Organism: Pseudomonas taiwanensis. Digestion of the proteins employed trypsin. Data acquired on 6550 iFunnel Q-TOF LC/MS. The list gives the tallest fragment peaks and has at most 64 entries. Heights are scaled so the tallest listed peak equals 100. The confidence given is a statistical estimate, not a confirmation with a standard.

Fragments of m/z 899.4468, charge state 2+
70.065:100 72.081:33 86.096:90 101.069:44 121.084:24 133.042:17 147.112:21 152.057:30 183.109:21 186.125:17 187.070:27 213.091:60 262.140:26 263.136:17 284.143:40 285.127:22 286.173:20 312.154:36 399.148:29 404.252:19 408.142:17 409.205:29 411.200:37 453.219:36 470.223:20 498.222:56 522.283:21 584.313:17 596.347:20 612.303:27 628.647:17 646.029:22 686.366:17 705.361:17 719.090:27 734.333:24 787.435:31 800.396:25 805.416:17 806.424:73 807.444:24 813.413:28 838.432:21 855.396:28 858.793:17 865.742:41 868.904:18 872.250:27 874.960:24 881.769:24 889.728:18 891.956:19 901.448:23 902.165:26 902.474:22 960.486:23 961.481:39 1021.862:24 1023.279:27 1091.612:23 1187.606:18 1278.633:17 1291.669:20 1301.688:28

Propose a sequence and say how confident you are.
* ADPDVLNLFYQIFDK	almost certain, 99%

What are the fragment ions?
147.112 = y(1) | 262.140 = y(2) | 409.205 = y(3) | 522.283 = y(4) | 813.413 = y(6) | 960.486 = y(7) | 1187.606 = y(9) | 806.424 = y(13)++ | 187.070 = b(2) | 399.148 = b(4) | 498.222 = b(5) | 838.432 = b(8) | 470.223 = a(5) | 312.154 = internal-PDV | 70.065 = imm(P) | 72.081 = imm(V) | 86.096 = imm(L/I) | 101.069 = imm(Q)

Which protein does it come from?
Type VI secretion system ATPase TssH (tssH, A0ABR6V4B0), residues 689 to 703.

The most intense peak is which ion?
m/z 70.065 = imm(P); the immonium ion of proline.

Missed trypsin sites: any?
There are none.